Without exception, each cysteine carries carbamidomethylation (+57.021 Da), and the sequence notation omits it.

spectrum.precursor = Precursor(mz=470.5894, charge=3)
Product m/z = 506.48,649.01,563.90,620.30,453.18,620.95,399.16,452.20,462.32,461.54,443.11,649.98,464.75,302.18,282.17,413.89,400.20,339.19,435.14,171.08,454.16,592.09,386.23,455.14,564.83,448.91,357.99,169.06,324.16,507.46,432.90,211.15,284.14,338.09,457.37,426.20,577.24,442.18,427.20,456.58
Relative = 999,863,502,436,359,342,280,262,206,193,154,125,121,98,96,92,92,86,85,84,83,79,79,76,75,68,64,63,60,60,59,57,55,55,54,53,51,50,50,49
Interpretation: LGLDPAEHAAFLR
How sure: 99%
Modified residues: none
Elemental formula: C64H100N18O18
Calculated monoisotopic mass: 1408.7463 Da
Error: +0.1 ppm
Bonds covered: 8 of 12
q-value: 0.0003
Neutral mass: 1408.746 Da
Order not shown by the fragments: P5-A6, E7-H8, F11-R13
Ions assigned:
ion	m/z
b2	171.08
y7^3+	282.17
b4	399.16
b4 iso1	400.20
y3	435.14
b9^2+	453.18
prec-H2O^3+	464.75
y9^2+ or y4	506.48
y10^2+	563.90
y5	577.24
y11^2+	620.30
y12^2+	649.01

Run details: Conditions of this sample: run type: standard; material: synthetic tryptic peptide pool. Spectra were acquired by CID fragmentation; the instrument was Orbitrap Fusion ETD. Fragment m/z values are accurate only to about 0.5. These are synthetic peptides, not a digest.